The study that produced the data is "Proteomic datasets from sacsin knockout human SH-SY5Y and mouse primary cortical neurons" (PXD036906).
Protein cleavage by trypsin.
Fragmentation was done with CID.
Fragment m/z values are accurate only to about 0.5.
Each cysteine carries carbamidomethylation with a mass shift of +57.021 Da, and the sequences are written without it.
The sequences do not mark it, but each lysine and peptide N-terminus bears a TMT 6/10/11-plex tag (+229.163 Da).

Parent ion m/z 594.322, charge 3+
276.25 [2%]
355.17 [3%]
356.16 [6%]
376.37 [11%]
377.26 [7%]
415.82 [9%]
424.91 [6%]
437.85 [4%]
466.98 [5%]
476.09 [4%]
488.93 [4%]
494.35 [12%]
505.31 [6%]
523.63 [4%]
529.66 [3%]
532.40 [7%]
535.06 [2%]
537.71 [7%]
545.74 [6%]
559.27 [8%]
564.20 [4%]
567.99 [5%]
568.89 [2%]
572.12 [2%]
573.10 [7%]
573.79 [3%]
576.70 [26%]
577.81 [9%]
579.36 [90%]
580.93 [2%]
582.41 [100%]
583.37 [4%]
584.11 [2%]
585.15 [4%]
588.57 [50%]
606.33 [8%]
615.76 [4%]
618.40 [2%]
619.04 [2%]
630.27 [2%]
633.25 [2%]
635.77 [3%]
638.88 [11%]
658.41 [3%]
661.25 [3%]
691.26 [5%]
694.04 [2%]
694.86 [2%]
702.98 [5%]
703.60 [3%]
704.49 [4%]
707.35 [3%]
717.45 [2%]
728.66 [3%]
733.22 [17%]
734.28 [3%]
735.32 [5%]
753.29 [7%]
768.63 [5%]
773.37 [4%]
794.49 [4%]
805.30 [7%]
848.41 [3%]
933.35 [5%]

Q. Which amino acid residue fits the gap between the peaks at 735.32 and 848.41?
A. The observed gap, 113.09, agrees with the residue mass of leucine or isoleucine (L/I), 113.08.

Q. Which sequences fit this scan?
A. VFSATLQNWQTTR
Probability correct: 99%
Runners-up: none in contention

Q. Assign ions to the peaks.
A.
* 588.57 = prec-H2O+++
* 638.88 = b9++
* 415.82 = b6-H2O++
* 606.33 = a4+
* 805.30 = y6+
* 933.35 = y7+
* 735.32 = b5+
* 691.26 = y5+
* 848.41 = b6+

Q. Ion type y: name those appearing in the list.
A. y5, y6 and y7.

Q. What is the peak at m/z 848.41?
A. m/z 848.41 corresponds to b6+, i.e. the first 6 residues (VFSATL), charge 1+.

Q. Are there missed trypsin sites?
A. No missed sites.

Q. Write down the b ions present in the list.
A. b5, b6 and b9.